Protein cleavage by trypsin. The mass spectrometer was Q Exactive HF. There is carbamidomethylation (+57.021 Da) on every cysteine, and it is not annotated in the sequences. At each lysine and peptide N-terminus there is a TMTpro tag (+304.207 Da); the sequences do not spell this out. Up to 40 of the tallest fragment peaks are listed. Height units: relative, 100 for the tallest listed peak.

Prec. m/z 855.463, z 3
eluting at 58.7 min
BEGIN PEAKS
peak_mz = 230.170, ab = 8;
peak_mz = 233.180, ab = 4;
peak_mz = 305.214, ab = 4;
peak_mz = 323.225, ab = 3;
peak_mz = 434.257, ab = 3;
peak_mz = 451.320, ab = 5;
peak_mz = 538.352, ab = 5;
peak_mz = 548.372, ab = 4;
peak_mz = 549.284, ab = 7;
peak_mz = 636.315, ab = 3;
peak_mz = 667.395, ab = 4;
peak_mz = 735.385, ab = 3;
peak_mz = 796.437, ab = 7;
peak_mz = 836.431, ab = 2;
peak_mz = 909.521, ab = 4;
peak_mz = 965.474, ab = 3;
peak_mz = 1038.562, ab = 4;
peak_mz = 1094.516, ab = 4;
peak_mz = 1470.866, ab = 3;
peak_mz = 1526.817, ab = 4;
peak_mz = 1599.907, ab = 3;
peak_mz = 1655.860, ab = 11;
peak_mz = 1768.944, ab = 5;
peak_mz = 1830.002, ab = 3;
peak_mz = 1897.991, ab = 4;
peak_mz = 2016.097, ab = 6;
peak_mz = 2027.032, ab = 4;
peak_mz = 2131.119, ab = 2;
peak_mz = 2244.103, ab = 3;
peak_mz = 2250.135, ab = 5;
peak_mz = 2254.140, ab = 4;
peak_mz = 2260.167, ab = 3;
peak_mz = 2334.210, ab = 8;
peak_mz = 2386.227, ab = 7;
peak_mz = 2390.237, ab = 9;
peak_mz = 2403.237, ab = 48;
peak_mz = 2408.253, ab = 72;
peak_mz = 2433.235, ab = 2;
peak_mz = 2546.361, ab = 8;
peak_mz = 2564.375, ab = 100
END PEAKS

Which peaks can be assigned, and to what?
y1 +K 451.320
y2 +S 538.352
y3 +E 667.395
y4 +E 796.437
y5 +I 909.521
y6 +E 1038.562
y7 +K 1470.866
y8 +E 1599.907
y10 +TE 1830.002
y12 +SV 2016.097
y13 +D 2131.119
b1 +E 434.257
b2 +D 549.284
b3 +S 636.315
b4 +V 735.385
b5 +T 836.431
b6 +E 965.474
b7 +E 1094.516
b8 +K 1526.817
b9 +E 1655.860
b10 +I 1768.944
b11 +E 1897.991
b12 +E 2027.032
p 2564.375
intact tag 305.214

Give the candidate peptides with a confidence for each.
EDSVTEEKEIEESK (0.99)

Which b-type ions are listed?
b1, b2, b3, b4, b5, b6, b7, b8, b9, b10, b11 and b12.

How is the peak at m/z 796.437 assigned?
At m/z 796.437: y4, corresponding to the last 4 residues (EESK), charge 1+.